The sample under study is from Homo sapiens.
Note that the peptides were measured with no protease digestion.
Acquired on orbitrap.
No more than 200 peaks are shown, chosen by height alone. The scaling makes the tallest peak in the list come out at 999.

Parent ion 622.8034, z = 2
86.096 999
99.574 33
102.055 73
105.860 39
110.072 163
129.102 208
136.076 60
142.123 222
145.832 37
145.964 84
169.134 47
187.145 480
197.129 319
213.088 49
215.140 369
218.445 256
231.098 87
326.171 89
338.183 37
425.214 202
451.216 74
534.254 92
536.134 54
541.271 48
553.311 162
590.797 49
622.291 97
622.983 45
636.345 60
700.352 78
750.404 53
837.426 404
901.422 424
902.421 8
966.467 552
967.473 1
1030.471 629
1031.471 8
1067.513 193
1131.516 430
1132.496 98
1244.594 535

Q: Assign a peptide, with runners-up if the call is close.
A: ITESNM(+15.99)KSRY
Confidence in the match: secure

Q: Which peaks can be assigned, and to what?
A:
* 338.183 = y2
* 425.214 = y3
* 553.311 = y4
* 700.352 = y5
* 901.422 = y7
* 451.216 = y7^2
* 1030.471 = y8
* 1131.516 = y9
* 215.140 = b2
* 636.345 = y5-CH4SO
* 837.426 = y7-CH4SO
* 966.467 = y8-CH4SO
* 1067.513 = y9-CH4SO
* 197.129 = b2-H2O
* 326.171 = b3-H2O
* 187.145 = a2
* 1244.594 = prec
* 213.088 = internal TE-H2O
* 231.098 = internal TE
* 86.096 = imm. L/I
* 102.055 = imm. E
* 136.076 = imm. Y
* 902.421 = y7 iso1
* 967.473 = y8-CH4SO iso1
* 1031.471 = y8 iso1

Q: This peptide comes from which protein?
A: Wee1-like protein kinase (WEE1, P30291), residues 286 to 295.

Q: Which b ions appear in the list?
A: b2.